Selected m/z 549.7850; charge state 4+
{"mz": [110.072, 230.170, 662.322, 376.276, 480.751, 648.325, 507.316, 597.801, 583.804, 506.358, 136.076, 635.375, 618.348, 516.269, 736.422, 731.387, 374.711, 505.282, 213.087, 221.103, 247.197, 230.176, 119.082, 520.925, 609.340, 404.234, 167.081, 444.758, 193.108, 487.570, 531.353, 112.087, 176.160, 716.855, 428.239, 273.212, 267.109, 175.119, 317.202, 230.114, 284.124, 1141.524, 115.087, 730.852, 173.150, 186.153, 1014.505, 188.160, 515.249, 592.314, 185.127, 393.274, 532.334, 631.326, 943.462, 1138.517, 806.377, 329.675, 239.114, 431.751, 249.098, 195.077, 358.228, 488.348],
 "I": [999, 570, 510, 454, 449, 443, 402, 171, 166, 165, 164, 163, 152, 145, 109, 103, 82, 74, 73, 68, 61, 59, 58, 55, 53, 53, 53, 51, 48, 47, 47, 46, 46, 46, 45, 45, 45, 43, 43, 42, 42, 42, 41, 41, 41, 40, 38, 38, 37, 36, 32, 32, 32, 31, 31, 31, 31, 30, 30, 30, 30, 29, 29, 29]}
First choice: [+229.1629]-SSTSRPDAYEHTQMK[+229.1629]
How sure: 99%
Alternative assignments: none
Formula: C87[13C]8H152N24[15N]2O31S
Theoretical neutral mass: 2195.1047 Da
Precursor mass error: +2.8 ppm
Matched intensity: 72%
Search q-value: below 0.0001
Order taken from the database: P6-D7
Ions assigned: 376.276 y1, 507.316 y2, 635.375 y3, 736.422 y4, 317.202 b1, 404.234 b2, 505.282 b3, 592.314 b4, 374.711 b5++, 480.751 b7++, 516.269 b8++, 597.801 b9++, 662.322 b10++, 730.852 b11++, 487.570 b11+++, 618.348 y3-NH3, 428.239 y5-H2O++, 731.387 b5-NH3, 943.462 b7-NH3, 1014.505 b8-NH3, 213.087 int(PD), 221.103 int(HT-H2O), 230.114 int(TQ), 239.114 int(HT), 249.098 int(EH-H2O), 267.109 int(EH), 284.124 int(PDA), 110.072 imm. H, 112.087 imm. R-NH3, 136.076 imm. Y, 230.170 whole tag

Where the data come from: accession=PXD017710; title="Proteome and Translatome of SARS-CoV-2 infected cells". Sample source (organism): Homo sapiens. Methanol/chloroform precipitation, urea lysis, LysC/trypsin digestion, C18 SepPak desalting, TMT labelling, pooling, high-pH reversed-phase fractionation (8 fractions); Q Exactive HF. Sample conditions: run type: fraction series; material: cells; fraction: 3. Cleavage enzyme: trypsin. Acquisition details: instrument Q Exactive HF, fragmentation HCD.